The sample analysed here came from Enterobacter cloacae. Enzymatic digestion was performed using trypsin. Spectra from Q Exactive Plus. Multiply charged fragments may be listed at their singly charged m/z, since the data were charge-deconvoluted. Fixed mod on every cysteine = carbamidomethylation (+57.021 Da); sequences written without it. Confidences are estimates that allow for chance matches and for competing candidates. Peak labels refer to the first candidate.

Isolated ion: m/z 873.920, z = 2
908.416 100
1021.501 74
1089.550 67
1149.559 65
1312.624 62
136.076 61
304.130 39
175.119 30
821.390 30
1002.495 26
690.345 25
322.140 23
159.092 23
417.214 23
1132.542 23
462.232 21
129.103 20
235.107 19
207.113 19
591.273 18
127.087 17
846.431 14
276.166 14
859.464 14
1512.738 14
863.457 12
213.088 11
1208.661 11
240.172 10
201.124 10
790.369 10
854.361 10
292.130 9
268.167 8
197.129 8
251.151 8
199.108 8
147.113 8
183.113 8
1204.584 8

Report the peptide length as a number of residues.
15 residues.

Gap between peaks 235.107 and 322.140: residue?
The gap equals 87.033 and corresponds to serine (S), which has a residue mass of 87.032.

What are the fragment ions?
136.076 (Y immonium), 175.119 (y1), 183.113 (internal SL-H2O), 201.124 (internal SL), 207.113 (a2), 235.107 (b2), 276.166 (y2), 292.130 (internal YQ), 304.130 (b3-H2O), 322.140 (b3), 417.214 (b4-H2O), 462.232 (y4), 591.273 (y5), 690.345 (y6), 821.390 (y7), 908.416 (y8), 1021.501 (y9), 1132.542 (y10-NH3), 1149.559 (y10), 1312.624 (y11), 1512.738 (y13)

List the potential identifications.
SFSLYQLSMVEGETR 99%

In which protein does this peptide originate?
Chromosome segregation protein SMC (DN595_03125, A0AB37VMP2), residues 343 to 357 (not unique: other genes encoding it, 5).

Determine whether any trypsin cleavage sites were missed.
None.

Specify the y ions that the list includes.
y1, y2, y4, y5, y6, y7, y8, y9, y10, y11 and y13.

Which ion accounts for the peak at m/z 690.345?
The annotation at m/z 690.345 is y6, which stands for the last 6 residues (VEGETR), charge 1+.